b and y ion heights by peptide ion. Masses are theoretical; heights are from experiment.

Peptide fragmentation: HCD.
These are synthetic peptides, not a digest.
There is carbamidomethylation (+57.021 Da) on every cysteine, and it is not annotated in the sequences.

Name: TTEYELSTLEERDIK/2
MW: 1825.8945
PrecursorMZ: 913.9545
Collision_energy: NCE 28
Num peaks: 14
147.113 19 y1
203.103 16 b2
260.197 79 y2
332.145 17 b3
531.325 14 y4
660.367 16 y5
748.386 14 y12^2
789.410 19 y6
902.494 23 y7
1003.542 50 y8
1090.574 100 y9
1203.658 59 y10
1332.701 45 y11
1567.712 53 b13

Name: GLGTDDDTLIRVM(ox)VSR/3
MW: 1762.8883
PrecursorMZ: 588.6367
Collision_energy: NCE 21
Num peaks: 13
171.113 17 b2
228.134 4 b3
329.182 4 b4
382.216 2 y6^2
438.758 1 y7^2
444.209 1 b5
495.300 1 y8^2
545.824 3 y9^2
603.337 4 y10^2
660.851 8 y11^2
718.364 23 y12^2
768.888 12 y13^2
797.399 100 y14^2

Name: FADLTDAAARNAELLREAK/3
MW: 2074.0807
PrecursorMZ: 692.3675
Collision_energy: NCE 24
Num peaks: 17
219.113 39 b2
334.140 39 b3
447.224 11 b4
548.271 7 b5
600.346 1 y10^2
635.865 7 y11^2
663.298 3 b6
671.383 16 y12^2
706.902 16 y13^2
734.336 7 b7
764.416 38 y14^2
814.939 73 y15^2
871.481 25 y16^2
928.995 83 y17^2
929.476 100 b17^2
964.513 15 y18^2
964.995 22 b18^2

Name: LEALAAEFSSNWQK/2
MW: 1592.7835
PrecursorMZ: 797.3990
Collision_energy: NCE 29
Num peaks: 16
147.113 10 y1
243.134 66 b2
275.171 5 y2
314.171 100 b3
427.255 15 b4
461.251 12 y3
498.292 11 b5
662.326 20 y5
698.372 4 b7
749.358 32 y6
896.426 55 y7
1025.469 58 y8
1096.506 93 y9
1167.543 100 y10
1280.627 18 y11
1351.664 27 y12